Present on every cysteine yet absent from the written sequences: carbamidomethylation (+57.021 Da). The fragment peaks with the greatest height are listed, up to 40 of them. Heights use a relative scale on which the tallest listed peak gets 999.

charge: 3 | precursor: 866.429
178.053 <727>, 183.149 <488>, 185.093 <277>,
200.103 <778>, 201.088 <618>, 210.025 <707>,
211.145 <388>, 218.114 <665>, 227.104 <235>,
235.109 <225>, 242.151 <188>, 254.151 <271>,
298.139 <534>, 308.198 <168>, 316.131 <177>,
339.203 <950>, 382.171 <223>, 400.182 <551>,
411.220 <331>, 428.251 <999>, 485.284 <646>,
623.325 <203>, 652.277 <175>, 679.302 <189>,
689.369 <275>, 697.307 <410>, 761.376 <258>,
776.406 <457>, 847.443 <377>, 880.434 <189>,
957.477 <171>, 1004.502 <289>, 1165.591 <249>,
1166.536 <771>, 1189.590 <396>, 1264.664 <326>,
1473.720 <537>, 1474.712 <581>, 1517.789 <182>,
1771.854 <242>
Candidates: {"YAAW[+31.9898]QAKPM[+15.9949]APPLPEAPSSQPLQA": 0.35}
Peaks accounted for: y2 at 218.11, y4 at 428.25, b2 at 235.11, b5 at 652.28, b10 at 1166.54, b13 at 1473.72, y2-H2O at 200.10, y2-NH3 at 201.09, y4-NH3 at 411.22, PEA internal at 298.14, PPL internal at 308.20, PM[+15.9949]A internal at 316.13, QPL internal at 339.20, PSSQ internal at 400.18, PM[+15.9949]APPL internal at 623.33, b13 isotope at 1474.71

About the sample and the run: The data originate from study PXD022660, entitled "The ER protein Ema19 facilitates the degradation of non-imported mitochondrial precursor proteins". Species listed for the study: Chlamydomonas reinhardtii and Saccharomyces cerevisiae. Digest: trypsin. Mass spectrometer: Q Exactive HF. The peak lists were processed by MaxQuant, which moves fragments of known charge to their 1+ m/z.